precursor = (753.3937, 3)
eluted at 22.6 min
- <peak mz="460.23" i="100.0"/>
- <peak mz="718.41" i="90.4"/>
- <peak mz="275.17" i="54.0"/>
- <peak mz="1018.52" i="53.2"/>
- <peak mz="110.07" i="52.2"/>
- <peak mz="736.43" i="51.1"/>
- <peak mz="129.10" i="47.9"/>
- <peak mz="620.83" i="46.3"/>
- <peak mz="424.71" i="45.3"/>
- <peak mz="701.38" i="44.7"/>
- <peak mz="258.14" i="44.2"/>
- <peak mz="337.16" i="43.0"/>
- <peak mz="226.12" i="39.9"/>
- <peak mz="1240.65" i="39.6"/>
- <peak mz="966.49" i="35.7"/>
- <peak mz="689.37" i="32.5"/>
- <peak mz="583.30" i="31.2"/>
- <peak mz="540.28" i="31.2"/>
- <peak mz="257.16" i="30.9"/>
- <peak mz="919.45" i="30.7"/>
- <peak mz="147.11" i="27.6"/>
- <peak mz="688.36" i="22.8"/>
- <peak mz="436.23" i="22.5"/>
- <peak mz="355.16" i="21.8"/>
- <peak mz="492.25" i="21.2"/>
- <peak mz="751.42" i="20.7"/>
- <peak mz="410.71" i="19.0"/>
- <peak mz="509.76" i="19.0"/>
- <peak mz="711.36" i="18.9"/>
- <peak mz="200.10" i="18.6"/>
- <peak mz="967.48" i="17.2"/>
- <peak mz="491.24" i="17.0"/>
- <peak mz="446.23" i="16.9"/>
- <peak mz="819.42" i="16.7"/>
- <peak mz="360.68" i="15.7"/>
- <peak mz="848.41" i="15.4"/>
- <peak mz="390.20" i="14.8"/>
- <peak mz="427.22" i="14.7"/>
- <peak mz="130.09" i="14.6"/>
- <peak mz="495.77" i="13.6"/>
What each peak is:
  147.11 y1 +K
  275.17 y2 +Q
  390.20 y3 +N[Deamidated]
  491.24 y4 +T
  701.38 y6 +PI
  1240.65 y11
  620.83 y11(2+)
  200.10 b2 +AQ
  337.16 b3 +H
  436.23 b4 +V
  583.30 b5 +F
  711.36 b6 +Q
  848.41 b7 +H
  424.71 b7(2+)
  919.45 b8 +A
  460.23 b8(2+)
  1018.52 b9 +V
  509.76 b9(2+)
  129.10 y1-H2O
  130.09 y1-NH3
  257.16 y2-H2O
  258.14 y2-NH3
  226.12 internal-PQ
  355.16 internal-PQE
  427.22 internal-PITN[Deamidated]
  540.28 internal-PQEGK
  110.07 immonium H
Possible peptides: {"AQHVFQHAVPQEGKPITN[Deamidated]QK": "almost certain, 99%"}
Mods: deamidation on N18
Chemical formula: C100H156N30O30
Error: -0.5 ppm
Share of listed intensity explained: 72%
Protein: Bleomycin hydrolase (BLMH, Q13867)
Residues: 49-68
Species: Homo sapiens
Order not shown by the fragments: A1-Q2, P10-K14, P15-I16

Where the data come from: Sample source (organism): Homo sapiens. Sample details: run type: fraction series; strain: MHCC97H; material: cells; health: hepatocellular carcinoma; method: Q Exactive, data-dependent LC-MS/MS. Acquired with HCD fragmentation.